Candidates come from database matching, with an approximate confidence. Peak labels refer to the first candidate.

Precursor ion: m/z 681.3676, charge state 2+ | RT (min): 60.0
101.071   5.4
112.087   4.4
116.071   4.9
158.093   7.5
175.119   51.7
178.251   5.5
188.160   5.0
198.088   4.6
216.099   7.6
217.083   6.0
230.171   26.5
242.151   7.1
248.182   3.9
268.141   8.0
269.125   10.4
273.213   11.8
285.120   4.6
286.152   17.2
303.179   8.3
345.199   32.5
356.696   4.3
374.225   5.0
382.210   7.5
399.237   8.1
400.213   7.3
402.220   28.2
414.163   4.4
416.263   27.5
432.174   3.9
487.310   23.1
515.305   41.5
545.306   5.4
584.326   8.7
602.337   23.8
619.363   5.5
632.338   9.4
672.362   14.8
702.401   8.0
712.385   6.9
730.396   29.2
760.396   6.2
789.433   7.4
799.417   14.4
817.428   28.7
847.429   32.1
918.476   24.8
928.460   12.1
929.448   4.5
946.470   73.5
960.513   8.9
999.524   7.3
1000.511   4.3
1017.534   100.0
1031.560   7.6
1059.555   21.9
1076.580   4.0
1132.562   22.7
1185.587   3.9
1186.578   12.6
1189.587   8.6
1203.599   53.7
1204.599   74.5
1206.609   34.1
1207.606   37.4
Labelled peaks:
  1017.534 y9+
  946.470 b7+
  175.119 y1+
  515.305 b3+
  345.199 b1+
  847.429 y7+
  730.396 b5+
  817.428 b6+
  402.220 b2+
  416.263 y3+
  230.171 intact tag
  918.476 a7+
  602.337 b4+
  487.310 a3+
  1059.555 b8+
  286.152 y2-NH3+
  672.362 precursor-H2O++
  799.417 b6-H2O+
  928.460 b7-H2O+
  632.338 y5+
  960.513 y8+
  584.326 b4-H2O+
  303.179 y2+
  399.237 y3-NH3+
  702.401 a5+
  216.099 SQ internal
  1031.560 a8+
  158.093 y1-NH3+
  789.433 a6+
  999.524 y9-H2O+
  242.151 LQ internal
  712.385 b5-H2O+
  760.396 y6+
  217.083 SE internal
  101.071 Q immonium
  545.306 y4+
  374.225 a2+
  198.088 SQ-H2O internal
  929.448 b7-NH3+
  112.087 R-NH3 immonium
  1000.511 y9-NH3+
  432.174 SQSE internal
First choice: [TMT6plex]-N[Deamidated]GISQSELQR
P(correct): 0.99
Other possibilities: none
Modified residues: a TMT 6/10/11-plex tag on the N-terminus and deamidation on N1; Molecular formula: C53[13C]4H97N16[15N]O21; Bonds covered: 9 of 9; Source protein: Peptidase M16 domain protein (Dhaf_3667, B8FQZ7); Protein's organism: Desulfitobacterium hafniense; Neutral mass: 1360.721 Da

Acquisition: Taxon: Desulfitobacterium hafniense DCB-2. Proteolysis: trypsin. Which instrument and fragmentation? Orbitrap Fusion Lumos and HCD.